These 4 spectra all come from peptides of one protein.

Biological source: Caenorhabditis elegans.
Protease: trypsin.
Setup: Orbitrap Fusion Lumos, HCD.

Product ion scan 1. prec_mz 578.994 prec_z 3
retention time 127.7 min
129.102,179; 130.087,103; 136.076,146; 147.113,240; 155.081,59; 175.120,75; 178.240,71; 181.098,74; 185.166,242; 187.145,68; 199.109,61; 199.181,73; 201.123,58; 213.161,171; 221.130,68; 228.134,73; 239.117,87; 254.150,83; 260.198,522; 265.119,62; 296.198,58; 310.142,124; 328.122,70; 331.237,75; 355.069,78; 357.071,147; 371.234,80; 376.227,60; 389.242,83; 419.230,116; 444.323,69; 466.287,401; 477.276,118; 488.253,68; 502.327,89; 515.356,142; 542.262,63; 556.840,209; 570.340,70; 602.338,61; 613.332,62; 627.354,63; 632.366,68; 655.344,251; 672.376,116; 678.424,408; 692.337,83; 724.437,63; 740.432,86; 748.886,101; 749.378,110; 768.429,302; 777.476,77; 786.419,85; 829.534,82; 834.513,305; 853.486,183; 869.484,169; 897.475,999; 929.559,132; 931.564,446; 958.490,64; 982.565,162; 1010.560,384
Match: VLYTPTEPGVYAIAIK, probability 99%
Peak identities:
y1 147.11
y2 260.20
y3 331.24
y4 444.32
y5 515.36
y6 678.42
y7 777.48
y7++ 389.24
y8 834.51
y9 931.56
y9++ 466.29
b2 213.16
b3 376.23
b4 477.28
b9 958.49
y1-H2O 129.10
y1-NH3 130.09
b7-H2O 786.42
a2 185.17
PGV internal 254.15
YAIA internal 419.23
PGVYA internal 488.25
imm(Y) 136.08

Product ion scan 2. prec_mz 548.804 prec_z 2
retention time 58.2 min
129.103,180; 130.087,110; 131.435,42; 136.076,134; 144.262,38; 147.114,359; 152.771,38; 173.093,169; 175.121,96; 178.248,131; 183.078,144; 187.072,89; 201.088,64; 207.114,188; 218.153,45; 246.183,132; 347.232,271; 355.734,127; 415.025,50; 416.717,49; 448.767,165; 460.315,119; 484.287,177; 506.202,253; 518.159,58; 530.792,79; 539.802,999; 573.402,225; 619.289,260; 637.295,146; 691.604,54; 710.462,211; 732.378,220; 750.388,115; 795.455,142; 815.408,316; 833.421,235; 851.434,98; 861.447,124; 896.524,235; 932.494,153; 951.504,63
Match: EAGEHLITVK, probability 99%
Peak identities:
y1 147.11
y2 246.18
y3 347.23
y4 460.32
y5 573.40
y6 710.46
y6++ 355.73
y8 896.52
y8++ 448.77
y9++ 484.29
b2 201.09
b6 637.30
b7 750.39
b8 851.43
y1-H2O 129.10
y1-NH3 130.09
b2-H2O 183.08
b5-H2O 506.20
b6-H2O 619.29
b7-H2O 732.38
b8-H2O 833.42
b9-H2O 932.49
a2 173.09
prec-H2O++ 539.80
GE internal 187.07

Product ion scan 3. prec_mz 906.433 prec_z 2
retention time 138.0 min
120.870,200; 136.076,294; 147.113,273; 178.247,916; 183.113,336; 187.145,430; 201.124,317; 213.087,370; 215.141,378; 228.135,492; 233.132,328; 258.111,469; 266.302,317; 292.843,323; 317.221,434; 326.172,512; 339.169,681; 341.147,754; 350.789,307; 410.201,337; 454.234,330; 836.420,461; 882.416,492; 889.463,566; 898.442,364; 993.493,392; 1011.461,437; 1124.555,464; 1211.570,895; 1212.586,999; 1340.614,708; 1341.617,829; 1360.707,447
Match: AGETIESLETDFSDGLK, probability 99%
Peak identities:
y1 147.11
y3 317.22
y8 882.42
y9 1011.46
y10 1124.56
y11 1211.57
y12 1340.61
b3 258.11
b4-H2O 341.15
b5-H2O 454.23
y12 M+1 1341.62

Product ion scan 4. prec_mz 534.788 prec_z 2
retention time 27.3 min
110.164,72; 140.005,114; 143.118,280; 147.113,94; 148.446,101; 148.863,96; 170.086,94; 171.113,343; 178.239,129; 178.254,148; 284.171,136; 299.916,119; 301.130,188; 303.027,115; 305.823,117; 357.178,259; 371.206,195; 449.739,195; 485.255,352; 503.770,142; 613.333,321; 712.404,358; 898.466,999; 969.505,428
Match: VAGEVIESHK, probability 99%
Peak identities:
y1 147.11
y2 284.17
y3 371.21
y5 613.33
y6 712.40
y8 898.47
y8++ 449.74
y9 969.51
y9++ 485.26
b2 171.11
b4 357.18
a2 143.12

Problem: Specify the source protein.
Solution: Calponin-homology (CH) domain-containing protein (fln-1, U4PBJ9).